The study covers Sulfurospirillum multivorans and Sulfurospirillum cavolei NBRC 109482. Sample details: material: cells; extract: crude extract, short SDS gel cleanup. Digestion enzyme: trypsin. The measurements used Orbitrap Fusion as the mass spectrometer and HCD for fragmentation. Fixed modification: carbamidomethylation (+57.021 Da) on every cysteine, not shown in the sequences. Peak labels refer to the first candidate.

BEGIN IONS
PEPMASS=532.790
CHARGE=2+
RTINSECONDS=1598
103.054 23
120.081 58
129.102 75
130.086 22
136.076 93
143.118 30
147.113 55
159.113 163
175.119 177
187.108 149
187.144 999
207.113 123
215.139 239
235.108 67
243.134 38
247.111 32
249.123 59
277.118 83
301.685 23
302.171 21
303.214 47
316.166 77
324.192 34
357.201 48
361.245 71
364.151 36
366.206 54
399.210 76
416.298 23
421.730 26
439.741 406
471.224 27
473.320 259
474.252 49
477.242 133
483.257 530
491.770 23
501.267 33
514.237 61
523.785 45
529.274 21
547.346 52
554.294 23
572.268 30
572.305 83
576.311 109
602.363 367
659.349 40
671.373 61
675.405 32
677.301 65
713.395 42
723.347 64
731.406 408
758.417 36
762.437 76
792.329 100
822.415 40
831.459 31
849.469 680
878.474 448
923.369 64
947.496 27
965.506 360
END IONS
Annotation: y1 +R 175.119; y2 +K 303.214; y3 +I 416.298; y4 +G 473.320; y5 +E 602.363; y5 2+ 301.685; y6 +E 731.406; y6 2+ 366.206; y7 +F 878.474; y7 2+ 439.741; y8 +S 965.506; y8 2+ 483.257; b2 +VS 187.108; y6-H2O 713.395; y6-H2O 2+ 357.201; y8-H2O 947.496; y8-H2O 2+ 474.252; b3-H2O 316.166; a2 159.113; prec-H2O 2+ 523.785; int SF-CO 207.113; int SF 235.108; int FE-CO 249.123; int FE 277.118; int SFE 364.151; Imm-F 120.081
Potential peptides:
- VSFEEGIKR - near certain
Modified residues: none; Elemental formula: C47H77N13O15; Calculated mass: 1063.5662 Da; Matched intensity: 53%; Backbone bonds with an ion: 8 of 8; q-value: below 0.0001; Source protein: UDP-N-acetylglucosamine 4-epimerase (SMUL_2472, A0AA86AQ39); Species: Sulfurospirillum multivorans; Precursor neutral mass: 1063.565 Da
Another precursor seems to contribute: TISSQSVTIK, 2+, precursor 532.30. Ions: y1 147.113; b2 215.139; b3 302.171; y3 361.245; y5 547.346; y6 675.405; y7 762.437; y8 849.469